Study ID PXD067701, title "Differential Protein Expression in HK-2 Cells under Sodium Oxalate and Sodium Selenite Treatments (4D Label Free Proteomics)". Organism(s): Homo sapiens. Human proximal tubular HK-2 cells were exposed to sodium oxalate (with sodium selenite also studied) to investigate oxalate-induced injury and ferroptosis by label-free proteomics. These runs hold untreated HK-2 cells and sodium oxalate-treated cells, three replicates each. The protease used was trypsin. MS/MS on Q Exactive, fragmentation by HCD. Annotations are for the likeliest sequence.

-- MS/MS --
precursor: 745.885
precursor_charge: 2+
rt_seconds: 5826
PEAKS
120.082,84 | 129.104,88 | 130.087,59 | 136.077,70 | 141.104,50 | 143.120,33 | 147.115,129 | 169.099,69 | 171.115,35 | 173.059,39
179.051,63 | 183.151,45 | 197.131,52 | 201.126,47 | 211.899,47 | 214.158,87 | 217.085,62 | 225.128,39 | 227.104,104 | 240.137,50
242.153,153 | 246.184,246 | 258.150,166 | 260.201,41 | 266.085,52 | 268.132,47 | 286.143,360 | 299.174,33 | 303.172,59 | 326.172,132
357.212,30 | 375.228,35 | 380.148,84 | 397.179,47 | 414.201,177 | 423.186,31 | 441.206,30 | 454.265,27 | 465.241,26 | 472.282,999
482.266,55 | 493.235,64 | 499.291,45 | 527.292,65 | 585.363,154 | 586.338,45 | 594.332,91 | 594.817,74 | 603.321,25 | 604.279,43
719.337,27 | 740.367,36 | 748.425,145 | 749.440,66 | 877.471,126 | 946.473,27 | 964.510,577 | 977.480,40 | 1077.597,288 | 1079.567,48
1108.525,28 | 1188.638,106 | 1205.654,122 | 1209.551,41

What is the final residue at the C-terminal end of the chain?
Lysine, symbol K.

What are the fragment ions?
147.115 y1, 260.201 y2, 375.228 y3, 472.282 y4, 585.363 y5, 977.480 y8, 1108.525 y9, 1209.551 y10, 169.099 b2, 129.104 y1-H2O, 130.087 y1-NH3, 357.212 y3-H2O, 454.265 y4-H2O, 141.104 a2, 326.172 internal-LPD

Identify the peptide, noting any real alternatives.
APLTMTMC[+57.0215]LPDLK, almost certain